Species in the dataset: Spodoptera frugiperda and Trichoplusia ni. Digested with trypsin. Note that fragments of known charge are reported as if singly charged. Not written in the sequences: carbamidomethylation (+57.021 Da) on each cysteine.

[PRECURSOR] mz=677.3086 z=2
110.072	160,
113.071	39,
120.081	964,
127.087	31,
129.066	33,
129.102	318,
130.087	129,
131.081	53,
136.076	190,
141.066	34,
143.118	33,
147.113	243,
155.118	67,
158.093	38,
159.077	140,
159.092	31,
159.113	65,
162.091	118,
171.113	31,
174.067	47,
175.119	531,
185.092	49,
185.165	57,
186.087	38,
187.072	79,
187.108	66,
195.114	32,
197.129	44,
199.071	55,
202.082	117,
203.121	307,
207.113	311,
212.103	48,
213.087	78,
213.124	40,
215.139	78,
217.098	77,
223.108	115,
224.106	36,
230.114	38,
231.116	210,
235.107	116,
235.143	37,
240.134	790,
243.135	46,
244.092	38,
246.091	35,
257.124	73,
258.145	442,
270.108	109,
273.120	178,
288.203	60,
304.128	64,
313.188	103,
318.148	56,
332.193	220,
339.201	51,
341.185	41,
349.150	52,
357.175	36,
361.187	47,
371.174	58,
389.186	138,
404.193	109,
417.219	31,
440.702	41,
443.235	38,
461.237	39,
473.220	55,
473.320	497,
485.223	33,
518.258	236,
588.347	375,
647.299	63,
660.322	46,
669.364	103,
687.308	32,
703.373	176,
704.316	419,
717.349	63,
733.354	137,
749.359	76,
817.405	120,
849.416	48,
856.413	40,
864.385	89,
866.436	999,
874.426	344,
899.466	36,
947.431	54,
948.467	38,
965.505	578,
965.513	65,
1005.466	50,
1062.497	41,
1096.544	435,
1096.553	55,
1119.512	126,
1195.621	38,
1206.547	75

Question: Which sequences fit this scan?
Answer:
1. FSGGMGLGEGEGQK (99%)

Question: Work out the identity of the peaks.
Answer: y1 (147.113), y3 (332.193), y4 (461.237), y5 (518.258), y6 (647.299), y7 (704.316), y8 (817.405), y9 (874.426), y10 (1005.466), y11 (1062.497), y12 (1119.512), y13 (1206.547), b2 (235.107), b4 (349.150), y1-H2O (129.102), y1-NH3 (130.087), y2-NH3 (258.145), y9-H2O (856.413), b2-H2O (217.098), a2 (207.113), int(SGG) (202.082), int(GEG) (244.092), int(GGM) (246.091), int(GLGE) (357.175), imm F (120.081)

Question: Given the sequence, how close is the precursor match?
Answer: By calculation the m/z is 677.3088, which means an error of -0.3 ppm.

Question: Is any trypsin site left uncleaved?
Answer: No missed sites.